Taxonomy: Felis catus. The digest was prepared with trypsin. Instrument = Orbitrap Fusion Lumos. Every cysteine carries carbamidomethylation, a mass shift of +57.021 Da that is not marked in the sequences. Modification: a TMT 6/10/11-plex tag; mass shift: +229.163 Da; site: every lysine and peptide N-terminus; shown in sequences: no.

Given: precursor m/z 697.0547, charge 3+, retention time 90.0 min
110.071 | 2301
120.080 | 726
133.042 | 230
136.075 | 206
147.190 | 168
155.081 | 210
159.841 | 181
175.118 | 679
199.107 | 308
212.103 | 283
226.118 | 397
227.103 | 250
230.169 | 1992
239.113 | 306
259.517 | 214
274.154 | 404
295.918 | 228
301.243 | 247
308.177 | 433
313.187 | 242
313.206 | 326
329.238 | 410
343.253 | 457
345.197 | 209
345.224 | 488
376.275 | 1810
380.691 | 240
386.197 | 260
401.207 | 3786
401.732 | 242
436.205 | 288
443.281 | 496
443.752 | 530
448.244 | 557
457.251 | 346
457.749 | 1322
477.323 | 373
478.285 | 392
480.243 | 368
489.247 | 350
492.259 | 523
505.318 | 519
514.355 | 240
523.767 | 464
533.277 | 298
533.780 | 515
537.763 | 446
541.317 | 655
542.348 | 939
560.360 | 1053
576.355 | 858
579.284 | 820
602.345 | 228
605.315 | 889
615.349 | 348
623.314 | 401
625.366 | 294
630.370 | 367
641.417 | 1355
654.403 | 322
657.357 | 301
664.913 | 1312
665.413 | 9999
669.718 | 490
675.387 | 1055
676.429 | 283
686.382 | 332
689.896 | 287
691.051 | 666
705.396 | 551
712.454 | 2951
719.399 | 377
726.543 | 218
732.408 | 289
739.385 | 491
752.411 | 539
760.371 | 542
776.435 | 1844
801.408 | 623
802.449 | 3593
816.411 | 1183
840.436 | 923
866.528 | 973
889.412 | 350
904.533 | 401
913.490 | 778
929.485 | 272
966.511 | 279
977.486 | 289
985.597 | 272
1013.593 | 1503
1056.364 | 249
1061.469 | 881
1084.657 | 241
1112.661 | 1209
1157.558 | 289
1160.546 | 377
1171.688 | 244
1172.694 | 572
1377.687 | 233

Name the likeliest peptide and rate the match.
1) VNVVAPGFVHTDM(ox)TK [secure, 99%]

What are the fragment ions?
b5 712.45 | immonium H 110.07 | whole tag 230.17 | y5-CH4SO 776.44 | y1 376.28 | b8 1013.59 | b4 641.42 | b9 1112.66 | y4-CH4SO 675.39 | y3-CH4SO 560.36 | b7 866.53 | b3 542.35 | y5 840.44 | y6-CH4SO 913.49 | immonium F 120.08 | prec-H2O+++ 691.05 | b2 443.28 | y4 739.39 | b1 329.24 | internal-APG 226.12 | y2 477.32 | y6-H2O++ 480.24 | y6++ 489.25 | y6-CH4SO++ 457.25 | b10++ 625.37 | y6 977.49 | a8 985.60 | a1 301.24 | internal-NVV 313.19 | a3 514.36

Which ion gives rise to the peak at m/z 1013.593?
At m/z 1013.593 the ion is b8, which denotes the first 8 residues (VNVVAPGF), charge 1+.

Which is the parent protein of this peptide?
3-ketoacyl-[acyl-carrier-protein] reductase beta subunit (CBR4, A0ABI7WR61), residues 173 to 187.

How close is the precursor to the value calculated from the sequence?
Theoretical m/z = 697.0554, thus error = -1.0 ppm.

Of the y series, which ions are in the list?
y1, y2, y4, y5 and y6.